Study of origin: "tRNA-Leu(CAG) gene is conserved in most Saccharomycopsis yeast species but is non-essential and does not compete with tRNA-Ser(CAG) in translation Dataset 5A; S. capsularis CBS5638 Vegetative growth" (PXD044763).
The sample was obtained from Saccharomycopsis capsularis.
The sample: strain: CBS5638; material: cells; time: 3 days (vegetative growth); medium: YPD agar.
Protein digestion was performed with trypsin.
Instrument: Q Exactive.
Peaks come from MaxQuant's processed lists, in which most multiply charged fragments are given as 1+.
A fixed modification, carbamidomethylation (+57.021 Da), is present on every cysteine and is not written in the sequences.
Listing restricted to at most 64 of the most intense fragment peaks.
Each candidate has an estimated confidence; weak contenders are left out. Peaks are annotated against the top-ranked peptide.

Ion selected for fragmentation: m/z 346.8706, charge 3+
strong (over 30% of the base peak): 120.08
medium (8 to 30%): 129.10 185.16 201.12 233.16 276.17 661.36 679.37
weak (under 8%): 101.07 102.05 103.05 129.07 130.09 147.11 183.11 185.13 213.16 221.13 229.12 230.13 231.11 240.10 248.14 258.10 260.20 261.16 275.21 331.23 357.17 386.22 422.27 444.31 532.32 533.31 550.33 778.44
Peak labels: 147.11 y1; 275.21 y2; 422.27 y3; 550.33 y4; 679.37 y5; 778.44 y6; 261.16 b2; 129.10 y1-H2O; 130.09 y1-NH3; 532.32 y4-H2O; 533.31 y4-NH3; 661.36 y5-H2O; 233.16 a2; 185.16 internal-IV-CO; 201.12 internal-VE-CO; 213.16 internal-IV; 229.12 internal-VE; 276.17 internal-FK; 357.17 internal-VEQ; 101.07 immonium Q; 102.05 immonium E; 120.08 immonium F
Call: FIVEQFKK (high)
Error: -1.0 ppm; Intensity explained: 89%; Cleavages seen: 6 of 7; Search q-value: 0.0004